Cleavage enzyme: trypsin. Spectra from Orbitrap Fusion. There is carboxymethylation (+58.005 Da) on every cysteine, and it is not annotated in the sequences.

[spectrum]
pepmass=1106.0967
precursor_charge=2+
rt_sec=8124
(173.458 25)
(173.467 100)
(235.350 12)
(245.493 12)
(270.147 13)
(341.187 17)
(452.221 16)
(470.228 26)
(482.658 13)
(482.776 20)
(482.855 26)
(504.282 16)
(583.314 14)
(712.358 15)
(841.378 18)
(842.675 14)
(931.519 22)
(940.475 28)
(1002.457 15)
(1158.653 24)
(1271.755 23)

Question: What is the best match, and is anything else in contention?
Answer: PTAAELEEVLQVNSLIQTQK
Conf.: 0.99

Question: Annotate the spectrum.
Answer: 270.147: b3+; 341.187: b4+; 452.221: b5-H2O+; 470.228: b5+; 504.282: y4+; 583.314: b6+; 712.358: b7+; 841.378: b8+; 931.519: y8+; 940.475: b9+; 1158.653: y10+; 1271.755: y11+

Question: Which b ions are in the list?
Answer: b3, b4, b5, b6, b7, b8 and b9.

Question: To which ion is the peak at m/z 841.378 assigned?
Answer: Ion b8+ is the peak at m/z 841.378: the first 8 residues (PTAAELEE), charge 1+.

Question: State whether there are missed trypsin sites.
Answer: The peptide contains none.